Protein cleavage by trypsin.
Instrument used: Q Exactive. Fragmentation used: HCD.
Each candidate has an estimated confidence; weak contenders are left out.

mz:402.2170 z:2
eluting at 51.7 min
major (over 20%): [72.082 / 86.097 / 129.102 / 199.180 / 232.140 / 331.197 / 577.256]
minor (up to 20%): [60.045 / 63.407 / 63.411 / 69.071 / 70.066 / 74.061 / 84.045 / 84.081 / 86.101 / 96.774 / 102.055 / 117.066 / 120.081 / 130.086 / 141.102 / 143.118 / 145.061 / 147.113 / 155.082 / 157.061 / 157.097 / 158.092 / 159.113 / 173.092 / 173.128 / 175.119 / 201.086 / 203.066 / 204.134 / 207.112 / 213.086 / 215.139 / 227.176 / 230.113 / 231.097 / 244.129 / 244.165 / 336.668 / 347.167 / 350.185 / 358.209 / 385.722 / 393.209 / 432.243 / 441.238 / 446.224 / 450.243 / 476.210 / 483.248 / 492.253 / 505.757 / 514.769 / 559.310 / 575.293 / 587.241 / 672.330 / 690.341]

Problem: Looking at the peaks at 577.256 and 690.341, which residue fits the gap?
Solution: Measured gap 113.085 versus residue mass 113.084: a match to leucine or isoleucine (L/I).

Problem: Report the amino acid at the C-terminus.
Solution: Arginine, written R.

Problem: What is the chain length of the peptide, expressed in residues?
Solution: A total of 7 residues.

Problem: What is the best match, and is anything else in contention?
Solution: ILTEN(deam)GR [high]; LLTDEGR [very low]

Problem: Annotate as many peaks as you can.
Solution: imm(T) at 74.061 | imm(E-H2O) at 84.045 | imm(L/I) at 86.097 | imm(E) at 102.055 | y1-NH3 at 158.092 | y1 at 175.119 | a2 at 199.180 | internal TE-H2O at 213.086 | internal LT at 215.139 | b2 at 227.176 | internal TE at 231.097 | y2 at 232.140 | y6-H2O++ at 336.668 | y3 at 347.167 | precursor-H2O++ at 393.209 | y4 at 476.210 | y5 at 577.256 | y6-H2O at 672.330 | y6 at 690.341

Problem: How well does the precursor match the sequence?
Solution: Compared with the calculated m/z (402.2165), the error amounts to +1.2 ppm.